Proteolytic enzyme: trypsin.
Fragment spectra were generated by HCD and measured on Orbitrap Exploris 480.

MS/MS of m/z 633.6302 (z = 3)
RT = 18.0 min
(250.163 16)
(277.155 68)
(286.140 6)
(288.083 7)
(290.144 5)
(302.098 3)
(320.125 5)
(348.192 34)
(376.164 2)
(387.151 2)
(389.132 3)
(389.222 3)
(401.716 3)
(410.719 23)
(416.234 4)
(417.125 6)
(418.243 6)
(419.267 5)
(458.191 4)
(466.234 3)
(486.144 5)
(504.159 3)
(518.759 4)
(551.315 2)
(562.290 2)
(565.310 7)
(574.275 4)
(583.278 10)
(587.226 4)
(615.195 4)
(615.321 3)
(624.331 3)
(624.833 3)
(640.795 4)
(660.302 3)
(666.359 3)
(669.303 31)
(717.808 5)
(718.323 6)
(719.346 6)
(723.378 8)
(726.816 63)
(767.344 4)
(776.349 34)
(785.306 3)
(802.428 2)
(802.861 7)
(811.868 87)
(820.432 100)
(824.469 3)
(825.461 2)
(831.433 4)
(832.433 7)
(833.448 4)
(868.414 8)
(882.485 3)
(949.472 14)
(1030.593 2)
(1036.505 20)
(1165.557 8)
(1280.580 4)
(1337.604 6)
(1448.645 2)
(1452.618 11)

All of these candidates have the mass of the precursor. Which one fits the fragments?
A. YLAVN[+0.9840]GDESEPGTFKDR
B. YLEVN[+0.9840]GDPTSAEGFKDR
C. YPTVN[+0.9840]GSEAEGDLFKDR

Answer A: YLAVN[+0.9840]GDESEPGTFKDR.

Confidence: 99%
Annotation: 820.432 is y7, 811.868 is y15²⁺, 277.155 is b2, 726.816 is y13²⁺, 776.349 is y14²⁺, 348.192 is b3, 669.303 is y12²⁺, 410.719 is y7²⁺, 1036.505 is y9, 949.472 is y8, 1452.618 is y13, 583.278 is y10²⁺, 1165.557 is y10, 868.414 is y16²⁺, 723.378 is y6, 288.083 is internal N[+0.9840]GD, 802.861 is y15-H2O²⁺, 565.310 is y4, 286.140 is internal AVN[+0.9840], 1337.604 is y12, 417.125 is internal N[+0.9840]GDE, 418.243 is y3, 717.808 is y13-H2O²⁺, 290.144 is y2, 574.275 is y10-H2O²⁺, 767.344 is y14-H2O²⁺, 518.759 is y9²⁺, 1280.580 is y11, 640.795 is y11²⁺, 660.302 is y12-H2O²⁺, 302.098 is internal GDE, 401.716 is y7-H2O²⁺, 389.132 is internal GDES, 666.359 is y5, 466.234 is y8-H2O²⁺, 387.151 is internal VN[+0.9840]GD, 562.290 is b5, 802.428 is y7-H2O